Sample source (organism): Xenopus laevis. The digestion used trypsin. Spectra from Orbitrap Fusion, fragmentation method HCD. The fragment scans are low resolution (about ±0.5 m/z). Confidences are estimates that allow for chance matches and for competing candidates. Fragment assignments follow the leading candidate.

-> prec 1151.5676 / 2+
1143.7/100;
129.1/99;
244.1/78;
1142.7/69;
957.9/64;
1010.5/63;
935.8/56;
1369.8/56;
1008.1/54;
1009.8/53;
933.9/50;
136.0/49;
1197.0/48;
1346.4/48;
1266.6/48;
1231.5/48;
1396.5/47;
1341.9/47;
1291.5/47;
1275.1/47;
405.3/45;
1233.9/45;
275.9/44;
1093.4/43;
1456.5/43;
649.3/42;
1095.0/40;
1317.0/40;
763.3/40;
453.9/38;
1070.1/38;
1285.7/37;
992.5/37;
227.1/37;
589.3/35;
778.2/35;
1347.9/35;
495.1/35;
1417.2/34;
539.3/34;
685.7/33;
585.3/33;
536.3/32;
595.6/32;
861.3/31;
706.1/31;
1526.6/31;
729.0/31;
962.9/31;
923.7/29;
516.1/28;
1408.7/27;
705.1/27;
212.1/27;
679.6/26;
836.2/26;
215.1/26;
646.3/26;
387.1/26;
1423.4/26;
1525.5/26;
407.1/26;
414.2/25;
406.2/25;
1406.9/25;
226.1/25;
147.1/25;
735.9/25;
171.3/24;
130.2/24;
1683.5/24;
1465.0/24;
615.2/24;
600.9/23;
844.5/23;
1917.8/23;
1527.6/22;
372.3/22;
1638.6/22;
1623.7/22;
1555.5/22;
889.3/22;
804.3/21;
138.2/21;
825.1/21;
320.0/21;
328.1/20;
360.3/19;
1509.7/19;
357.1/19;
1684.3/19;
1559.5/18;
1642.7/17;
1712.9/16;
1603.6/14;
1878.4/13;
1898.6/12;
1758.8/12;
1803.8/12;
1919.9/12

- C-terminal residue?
  The residue is lysine (K).

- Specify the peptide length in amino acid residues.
  19 residues long.

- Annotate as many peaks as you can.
    129.1 y1-H2O
  136.0 imm(Y)
  147.1 y1
  171.3 b2
  275.9 y2
  357.1 a4
  387.1 y3-H2O
  405.3 y3
  536.3 y4
  649.3 y5
  778.2 y6
  889.3 b8-NH3
  1009.8 y16^2+
  1095.0 y18^2+
  1142.7 precursor-H2O^2+
  1233.9 y10
  1396.5 y11
  1525.5 y12
  1526.6 y12 iso1
  1623.7 y13-NH3
  1803.8 y14
  1917.8 y15

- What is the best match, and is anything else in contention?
  IGITNYDEYSLVREIMEEK
How sure: secure
Other candidates: nothing close

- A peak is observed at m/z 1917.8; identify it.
  m/z 1917.8 is identified as y15, representing the last 15 residues (NYDEYSLVREIMEEK), charge 1+.

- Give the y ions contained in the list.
  y1, y2, y3, y4, y5, y6, y10, y11, y12, y14, y15, y16 and y18.